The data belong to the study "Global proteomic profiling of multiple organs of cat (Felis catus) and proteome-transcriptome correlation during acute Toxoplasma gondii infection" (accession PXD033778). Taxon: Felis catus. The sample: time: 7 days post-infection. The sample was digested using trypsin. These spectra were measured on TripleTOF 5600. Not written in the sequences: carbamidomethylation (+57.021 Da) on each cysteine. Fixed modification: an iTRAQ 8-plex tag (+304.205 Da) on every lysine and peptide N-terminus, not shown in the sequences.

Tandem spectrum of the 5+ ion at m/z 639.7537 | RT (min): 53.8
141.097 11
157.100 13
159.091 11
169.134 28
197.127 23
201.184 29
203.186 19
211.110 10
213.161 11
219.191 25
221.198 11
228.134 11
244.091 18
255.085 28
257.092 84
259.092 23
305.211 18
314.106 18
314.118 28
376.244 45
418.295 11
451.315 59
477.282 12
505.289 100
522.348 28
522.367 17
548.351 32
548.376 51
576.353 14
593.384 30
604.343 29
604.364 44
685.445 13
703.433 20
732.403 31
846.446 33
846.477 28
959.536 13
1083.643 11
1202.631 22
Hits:
1. AEVQNLGGELVVSGVDSAMSLIQAAK (prob. 0.90)
Molecular formula: C124[13C]14H236N36[15N]2O45S
Calculated monoisotopic mass: 3193.7478 Da
Error: -4.9 ppm
Share of listed intensity explained: 45%
Protein match: Catenin alpha 1 (CTNNA1, A0ABI7ZCV9)
Position in protein: 820-845
Protein's organism: Felis catus
Observed mass: 3193.732 Da
Order taken from the database: G7-E9, L10-Q23
Annotated peaks:
228.134,LGG internal
244.091,GGE internal
305.211,whole tag
376.244,b1+
451.315,y1+
505.289,b2+
522.348,y2+
576.353,a3+
593.384,y3+
604.364,b3+
703.433,y4-H2O+
732.403,b4+
846.477,b5+
959.536,b6+
1202.631,b9+